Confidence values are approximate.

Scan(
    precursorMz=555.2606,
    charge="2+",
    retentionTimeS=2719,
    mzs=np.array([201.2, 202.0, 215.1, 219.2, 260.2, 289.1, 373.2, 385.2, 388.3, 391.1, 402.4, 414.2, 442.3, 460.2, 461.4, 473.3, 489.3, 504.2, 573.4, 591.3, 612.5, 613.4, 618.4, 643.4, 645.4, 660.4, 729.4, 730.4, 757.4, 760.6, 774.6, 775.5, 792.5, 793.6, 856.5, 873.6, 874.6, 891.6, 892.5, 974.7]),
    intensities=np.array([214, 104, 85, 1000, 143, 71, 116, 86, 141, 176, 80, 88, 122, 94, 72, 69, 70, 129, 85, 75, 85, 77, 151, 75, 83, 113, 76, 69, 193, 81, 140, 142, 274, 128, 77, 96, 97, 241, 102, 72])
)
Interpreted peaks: 391.1 b4; 504.2 b5; 591.3 b6; 792.5 b8; 414.2 y4-H2O; 373.2 b4-H2O; 573.4 b6-H2O; 660.4 b7-H2O; 775.5 b8-NH3; 974.7 b10-H2O; 201.2 b2-H2O or y2-H2O; 219.2 y2 or b2; 873.6 b9-H2O or y9-H2O; 874.6 y9-NH3 or b9-NH3; 891.6 y9 or b9; 793.6 b8 isotope
Interpretation: MSGDLSSNVTV
Assignment confidence: near certain
Mods: none
Mass error: -0.4 ppm
Explained intensity: 56%
Protein match: Keratin, type II cytoskeletal 2 epidermal (KRT2, P35908)
Protein positions: 491-501
Species: Homo sapiens
Cleavage: one end was not made by the enzyme
Residues whose order the peaks leave open: M1-D4, S7-N8, V9-V11

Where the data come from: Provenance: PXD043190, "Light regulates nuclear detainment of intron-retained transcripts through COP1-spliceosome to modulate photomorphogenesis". The sample was sourced from Arabidopsis thaliana. Conditions of this sample: genotype: DCS4 overexpression (Flag tag); treatment: immunoprecipitation bait DCS4 (Flag tag). The peptides come from proteins digested with trypsin. The measurements used Orbitrap Fusion as the mass spectrometer and HCD for fragmentation. The fragment scans are low resolution (about ±0.5 m/z).